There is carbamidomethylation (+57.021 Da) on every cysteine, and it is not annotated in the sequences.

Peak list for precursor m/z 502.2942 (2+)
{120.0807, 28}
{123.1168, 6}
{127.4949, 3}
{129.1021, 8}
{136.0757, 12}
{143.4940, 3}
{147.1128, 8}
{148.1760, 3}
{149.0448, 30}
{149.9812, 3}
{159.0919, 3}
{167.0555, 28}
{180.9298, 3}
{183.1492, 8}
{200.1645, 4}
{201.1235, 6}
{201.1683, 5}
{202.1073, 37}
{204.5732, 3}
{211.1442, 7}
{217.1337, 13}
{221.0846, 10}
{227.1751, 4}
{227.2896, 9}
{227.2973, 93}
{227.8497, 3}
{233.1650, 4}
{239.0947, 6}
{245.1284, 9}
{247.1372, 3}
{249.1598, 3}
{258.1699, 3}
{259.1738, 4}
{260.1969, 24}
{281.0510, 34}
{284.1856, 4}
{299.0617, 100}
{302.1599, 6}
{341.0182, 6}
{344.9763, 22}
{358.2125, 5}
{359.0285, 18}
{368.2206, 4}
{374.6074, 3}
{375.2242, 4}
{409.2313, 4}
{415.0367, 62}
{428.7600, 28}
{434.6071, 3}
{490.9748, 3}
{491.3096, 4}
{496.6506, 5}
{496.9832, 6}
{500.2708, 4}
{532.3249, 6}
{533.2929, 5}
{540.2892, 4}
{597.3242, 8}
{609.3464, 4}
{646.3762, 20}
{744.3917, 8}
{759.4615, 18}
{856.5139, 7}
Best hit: FPILSAN[+0.9840]IK [99%]
PTMs: deamidation on N7 | Calculated mass: 1002.5750 Da | Backbone bonds with an ion: 7 of 8 | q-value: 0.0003 | From protein: 5'-nucleotidase (NT5E, P21589) | Taxon: Homo sapiens | Precursor neutral mass: 1002.574 Da | Residues whose order the peaks leave open: S5-A6
Fragment matches:
{120.0807, 28} <F immonium>
{123.1168, 6} <?>
{127.4949, 3} <?>
{129.1021, 8} <y1-H2O+>
{136.0757, 12} <?>
{143.4940, 3} <?>
{147.1128, 8} <y1+>
{148.1760, 3} <?>
{149.0448, 30} <?>
{149.9812, 3} <?>
{159.0919, 3} <?>
{167.0555, 28} <?>
{180.9298, 3} <?>
{183.1492, 8} <?>
{200.1645, 4} <?>
{201.1235, 6} <?>
{201.1683, 5} <?>
{202.1073, 37} <?>
{204.5732, 3} <?>
{211.1442, 7} <?>
{217.1337, 13} <a2+>
{221.0846, 10} <?>
{227.1751, 4} <?>
{227.2896, 9} <?>
{227.2973, 93} <?>
{227.8497, 3} <?>
{233.1650, 4} <?>
{239.0947, 6} <?>
{245.1284, 9} <b2+>
{247.1372, 3} <?>
{249.1598, 3} <?>
{258.1699, 3} <?>
{259.1738, 4} <?>
{260.1969, 24} <y2+>
{281.0510, 34} <?>
{284.1856, 4} <?>
{299.0617, 100} <?>
{302.1599, 6} <?>
{341.0182, 6} <?>
{344.9763, 22} <?>
{358.2125, 5} <b3+>
{359.0285, 18} <?>
{368.2206, 4} <?>
{374.6074, 3} <?>
{375.2242, 4} <y3+>
{409.2313, 4} <?>
{415.0367, 62} <?>
{428.7600, 28} <y8++>
{434.6071, 3} <?>
{490.9748, 3} <?>
{491.3096, 4} <?>
{496.6506, 5} <?>
{496.9832, 6} <?>
{500.2708, 4} <?>
{532.3249, 6} <?>
{533.2929, 5} <y5+>
{540.2892, 4} <?>
{597.3242, 8} <internal PILSAN[+0.9840]>
{609.3464, 4} <?>
{646.3762, 20} <y6+>
{744.3917, 8} <b7+>
{759.4615, 18} <y7+>
{856.5139, 7} <y8+>

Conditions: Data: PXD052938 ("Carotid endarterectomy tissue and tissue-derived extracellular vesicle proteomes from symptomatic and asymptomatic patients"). The sample was prepared from Homo sapiens. Proteolytic enzyme: trypsin. The measurements used Orbitrap Exploris 480 as the mass spectrometer and HCD for fragmentation.